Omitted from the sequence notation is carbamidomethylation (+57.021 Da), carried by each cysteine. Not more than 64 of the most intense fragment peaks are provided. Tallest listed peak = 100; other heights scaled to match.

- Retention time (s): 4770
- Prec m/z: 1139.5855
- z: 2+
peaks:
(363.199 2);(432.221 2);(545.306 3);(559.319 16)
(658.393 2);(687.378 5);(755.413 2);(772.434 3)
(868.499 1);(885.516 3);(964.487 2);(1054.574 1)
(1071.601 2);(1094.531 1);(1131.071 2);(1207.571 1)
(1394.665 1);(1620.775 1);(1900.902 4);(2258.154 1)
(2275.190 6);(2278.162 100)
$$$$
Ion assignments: 363.199 (y3 +TSR), 559.319 (y5 +PV), 687.378 (y6 +Q), 964.487 (y8 +NY), 1207.571 (y10 +NE), 1620.775 (y13 +NLW), 545.306 (b5), 658.393 (b6 +L), 772.434 (b7 +N), 885.516 (b8 +L), 1071.601 (b9 +W), 755.413 (b7-NH3), 868.499 (b8-NH3), 1054.574 (b9-NH3), 1131.071 (precursor-NH3²⁺), 2278.162 (precursor), 432.221 (GFQV internal)
Match: IGFQVLNLWNENYQPVTSR, 99%
Modifications: none | Formula: C104H156N28O30 | Calculated monoisotopic mass: 2277.1542 Da | Intensity explained: 92% | Bonds covered: 9 of 18 | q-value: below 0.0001 | Organism: Flavobacterium johnsoniae | Order taken from the database: I1-V5, N10-E11, N12-Y13, P15-V16, T17-R19

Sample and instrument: Sample source (organism): Flavobacterium johnsoniae. The digest was prepared with trypsin. Analysis was carried out on timsTOF Pro.